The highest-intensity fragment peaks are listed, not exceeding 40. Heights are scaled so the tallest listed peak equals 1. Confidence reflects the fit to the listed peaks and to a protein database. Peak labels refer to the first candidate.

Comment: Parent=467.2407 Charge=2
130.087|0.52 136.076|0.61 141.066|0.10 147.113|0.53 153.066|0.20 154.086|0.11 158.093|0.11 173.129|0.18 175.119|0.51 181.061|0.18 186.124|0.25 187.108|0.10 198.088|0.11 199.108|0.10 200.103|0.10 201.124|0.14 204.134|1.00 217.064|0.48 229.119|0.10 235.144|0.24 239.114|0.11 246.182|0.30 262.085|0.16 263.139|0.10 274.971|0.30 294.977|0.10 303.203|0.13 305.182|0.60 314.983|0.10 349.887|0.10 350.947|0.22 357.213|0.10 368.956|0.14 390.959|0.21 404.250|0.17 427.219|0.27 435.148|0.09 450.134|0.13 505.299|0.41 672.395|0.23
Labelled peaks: 147.113 y1, 246.182 y2, 672.395 y6, 262.085 b2, 130.087 y1-NH3, 357.213 y3-H2O, 198.088 b2-CH4SO
Hits:
1. M(ox)NPTVEVK (90%)
Elemental formula: C39H68N10O14S; Calculated monoisotopic mass: 932.4637 Da; Error: +3.3 ppm; Share of listed intensity explained: 20%; Protein match: Thiol proteinase inhibitor (KNG1, A0A5F5PUE2); Measured neutral mass: 932.467 Da

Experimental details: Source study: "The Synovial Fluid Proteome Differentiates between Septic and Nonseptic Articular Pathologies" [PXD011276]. Sample source (organism): Equus caballus. Experimental condition: material: synovial fluid; health: osteochondrosis; extract: ProteoMiner low-abundance protein enrichment, on-bead tryptic digest. Digested with trypsin. The data come from Q Exactive.